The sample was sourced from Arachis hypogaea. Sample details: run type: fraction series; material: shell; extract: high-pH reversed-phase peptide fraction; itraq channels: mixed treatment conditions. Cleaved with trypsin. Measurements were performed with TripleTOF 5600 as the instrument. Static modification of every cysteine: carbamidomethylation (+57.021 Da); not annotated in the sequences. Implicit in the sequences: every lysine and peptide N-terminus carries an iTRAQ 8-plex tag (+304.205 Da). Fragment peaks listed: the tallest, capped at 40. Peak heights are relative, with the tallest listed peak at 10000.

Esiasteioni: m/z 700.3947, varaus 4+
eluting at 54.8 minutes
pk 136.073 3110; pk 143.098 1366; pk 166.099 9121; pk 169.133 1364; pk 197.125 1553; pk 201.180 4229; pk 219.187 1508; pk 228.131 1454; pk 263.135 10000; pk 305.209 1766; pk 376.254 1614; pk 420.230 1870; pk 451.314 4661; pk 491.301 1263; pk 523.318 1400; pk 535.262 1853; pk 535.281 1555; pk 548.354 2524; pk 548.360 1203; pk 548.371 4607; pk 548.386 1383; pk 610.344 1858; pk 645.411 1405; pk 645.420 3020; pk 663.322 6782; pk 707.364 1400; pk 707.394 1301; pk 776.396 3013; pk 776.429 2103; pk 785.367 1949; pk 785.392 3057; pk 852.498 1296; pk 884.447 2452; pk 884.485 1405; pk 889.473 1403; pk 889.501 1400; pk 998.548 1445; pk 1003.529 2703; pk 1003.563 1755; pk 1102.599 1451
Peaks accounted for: 451.314 (y1); 548.371 (y2); 376.254 (b1); 523.318 (b2); 610.344 (b3); 136.073 (immonium Y)
Peptide: AFSLETPLPAPVQLFDGYPK - 90%
PTMs: only the fixed ones | Molecular formula: C119[13C]14H204N28[15N]2O35 | Mass error: -0.7 ppm | Bond coverage: 5 of 19 | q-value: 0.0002 | Measured neutral mass: 2797.550 Da | Order taken from the database: L4-Y18
Apparently also in the isolation window: DDQILNVLVTYTASSR (3+), giving 663.322 (b3); 884.447 (y8); 1003.529 (b6); 1102.599 (b7)